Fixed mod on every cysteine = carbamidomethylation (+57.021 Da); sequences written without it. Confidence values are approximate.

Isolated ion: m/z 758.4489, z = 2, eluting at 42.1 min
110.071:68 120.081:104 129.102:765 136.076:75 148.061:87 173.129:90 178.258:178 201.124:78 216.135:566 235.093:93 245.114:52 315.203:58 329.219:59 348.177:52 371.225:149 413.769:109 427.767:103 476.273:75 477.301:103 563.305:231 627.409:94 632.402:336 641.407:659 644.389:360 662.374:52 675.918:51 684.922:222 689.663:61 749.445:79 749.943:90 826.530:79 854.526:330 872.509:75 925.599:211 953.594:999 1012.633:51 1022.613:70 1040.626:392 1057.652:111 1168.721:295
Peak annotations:
ion	m/z
y1+	148.061
y2+	235.093
y3+	348.177
y4+	476.273
y5+	563.305
y6+	662.374
y8+	872.509
b5+	644.389
b6++	371.225
b7+	854.526
b7++	427.767
b8+	953.594
b8++	477.301
b9+	1040.626
b10+	1168.721
b11++	641.407
b12++	684.922
b9-H2O+	1022.613
b11-H2O++	632.402
b12-H2O++	675.918
a7+	826.530
a8+	925.599
a9+	1012.633
prec-H2O++	749.445
prec-NH3++	749.943
internal-IS-CO	173.129
internal-IS	201.124
internal-SK	216.135
internal-VSK	315.203
internal-SKI	329.219
imm F	120.081
Suggested sequence: FRLLNPLVSKISE (0.98)
Mods: none | Formula: C70H118N18O19 | Precursor error: +0.8 ppm | Backbone bonds with an ion: 8 of 12 | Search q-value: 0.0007 | Protein match: Nucleolar protein 10 (NOL10, Q9BSC4) | Residues: 503-515 | Taxon: Homo sapiens | Precursor neutral mass: 1514.883 Da | Residues the ladder does not order: F1-N5

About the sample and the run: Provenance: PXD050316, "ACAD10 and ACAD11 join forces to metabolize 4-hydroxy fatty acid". Species of origin: Homo sapiens. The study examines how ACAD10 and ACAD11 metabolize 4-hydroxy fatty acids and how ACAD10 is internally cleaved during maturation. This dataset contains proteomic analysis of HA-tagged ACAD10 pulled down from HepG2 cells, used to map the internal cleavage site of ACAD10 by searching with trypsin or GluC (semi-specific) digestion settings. Protein digestion was performed with Glu-C. The peptide ions were fragmented by HCD; the mass spectrometer was Orbitrap Fusion Lumos.